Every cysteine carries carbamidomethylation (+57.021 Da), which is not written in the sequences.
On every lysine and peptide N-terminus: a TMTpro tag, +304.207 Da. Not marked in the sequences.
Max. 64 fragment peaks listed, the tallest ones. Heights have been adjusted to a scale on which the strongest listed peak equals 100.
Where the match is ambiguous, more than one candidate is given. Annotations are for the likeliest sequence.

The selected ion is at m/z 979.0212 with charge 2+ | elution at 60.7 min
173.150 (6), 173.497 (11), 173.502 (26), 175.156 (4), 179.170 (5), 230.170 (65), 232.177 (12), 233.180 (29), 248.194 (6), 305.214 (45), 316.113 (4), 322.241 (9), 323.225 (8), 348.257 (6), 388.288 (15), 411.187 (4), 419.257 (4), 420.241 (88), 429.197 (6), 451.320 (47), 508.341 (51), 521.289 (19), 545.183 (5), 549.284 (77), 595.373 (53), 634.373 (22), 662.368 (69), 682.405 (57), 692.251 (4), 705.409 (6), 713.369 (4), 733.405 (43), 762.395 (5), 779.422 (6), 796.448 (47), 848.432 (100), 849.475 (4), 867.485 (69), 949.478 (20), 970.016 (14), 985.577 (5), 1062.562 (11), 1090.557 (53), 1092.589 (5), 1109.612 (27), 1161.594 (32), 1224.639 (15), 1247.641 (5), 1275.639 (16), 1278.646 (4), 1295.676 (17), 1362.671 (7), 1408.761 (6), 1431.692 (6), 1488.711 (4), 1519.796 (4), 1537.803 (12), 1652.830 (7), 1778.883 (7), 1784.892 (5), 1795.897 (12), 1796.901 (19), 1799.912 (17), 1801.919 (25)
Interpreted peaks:
451.320  y1 +K
508.341  y2 +G
595.373  y3 +S
682.405  y4 +S
796.448  y5 +N
867.485  y6 +A
1109.612  y8 +EI
1224.639  y9 +D
1295.676  y10 +A
1408.761  y11 +L
1537.803  y12 +E
420.241  b1 +D
549.284  b2 +E
662.368  b3 +L
733.405  b4 +A
848.432  b5 +D
1090.557  b7 +EI
1161.594  b8 +A
1275.639  b9 +N
1362.671  b10 +S
779.422  y5-NH3
849.475  y6-H2O
1092.589  y8-NH3
1278.646  y10-NH3
1519.796  y12-H2O
1431.692  b11-H2O
1488.711  b12-H2O
521.289  a2
634.373  a3
705.409  a4
1062.562  a7
1247.641  a9
970.016  parent-H2O++
316.113  ADE internal
429.197  ELAD internal
305.214  whole tag
What it could be:
1. DELADEIANSSGK (near certain)
PTMs: only the fixed ones
Molecular formula: C70[13C]14H139N17[15N]4O31
Bond coverage: 11 of 12
Source protein: Myosin-9 (Myh9, Q62812)
Protein's organism: Rattus norvegicus
Neutral mass: 1956.028 Da
Order not fixed by the main ion series: E6-I7

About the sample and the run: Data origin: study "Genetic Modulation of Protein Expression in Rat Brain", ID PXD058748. The sample was sourced from Rattus norvegicus. Sample details: material: whole brain. Cleavage enzyme: trypsin. Instrument used: Orbitrap Fusion. Fragmentation used: HCD.